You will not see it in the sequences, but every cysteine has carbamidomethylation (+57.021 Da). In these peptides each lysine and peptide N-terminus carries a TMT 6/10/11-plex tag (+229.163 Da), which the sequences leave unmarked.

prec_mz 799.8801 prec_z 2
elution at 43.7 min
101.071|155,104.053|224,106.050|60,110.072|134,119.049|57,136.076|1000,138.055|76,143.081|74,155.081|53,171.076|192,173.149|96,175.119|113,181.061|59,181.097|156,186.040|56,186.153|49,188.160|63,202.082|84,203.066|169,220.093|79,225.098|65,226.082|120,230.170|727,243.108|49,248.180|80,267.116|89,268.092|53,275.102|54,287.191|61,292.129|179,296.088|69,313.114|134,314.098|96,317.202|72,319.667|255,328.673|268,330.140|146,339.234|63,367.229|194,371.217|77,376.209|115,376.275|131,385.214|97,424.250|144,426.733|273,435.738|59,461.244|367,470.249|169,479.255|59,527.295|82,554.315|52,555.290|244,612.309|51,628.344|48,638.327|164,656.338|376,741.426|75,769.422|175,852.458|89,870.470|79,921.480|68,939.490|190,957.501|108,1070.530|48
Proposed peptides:
1) HGMTLTSMYQNS [0.99]
Modifications: only the fixed ones; Molecular formula: C64[13C]4H108N17[15N]O22S2; Mass error: +1.6 ppm; Share of listed intensity explained: 62%; Cleavages seen: 9 of 11; Source protein: Transforming growth factor-beta-induced protein ig-h3 (TGFBI, Q15582); Residues: 187-198; Protein's organism: Homo sapiens
Peak assignments:
101.071 → Q immonium
104.053 → M immonium
106.050 → y1
110.072 → H immonium
136.076 → Y immonium
202.082 → y2-H2O
203.066 → y2-NH3
220.093 → y2
230.170 → whole tag
243.108 → internal QN
292.129 → internal YQ
330.140 → y3-H2O
339.234 → a1
367.229 → b1
424.250 → b2
426.733 → b6-H2O++
435.738 → b6++
470.249 → b7-H2O++
479.255 → b7++
527.295 → a3
555.290 → b3
628.344 → a4
638.327 → b4-H2O
656.338 → b4
741.426 → a5
769.422 → b5
852.458 → b6-H2O
870.470 → b6
939.490 → b7-H2O
957.501 → b7
1070.530 → b8-H2O

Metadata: The specimen is from Homo sapiens. Recorded for this sample: run type: fraction series; material: corneal stroma tissue (surgical lenticule); clinical group: myopia; tmt channels: low myopia (3 pools) and high myopia (3 pools); fraction: fraction 8. Cleavage enzyme: trypsin. Spectra were acquired by HCD fragmentation; the instrument was Q Exactive.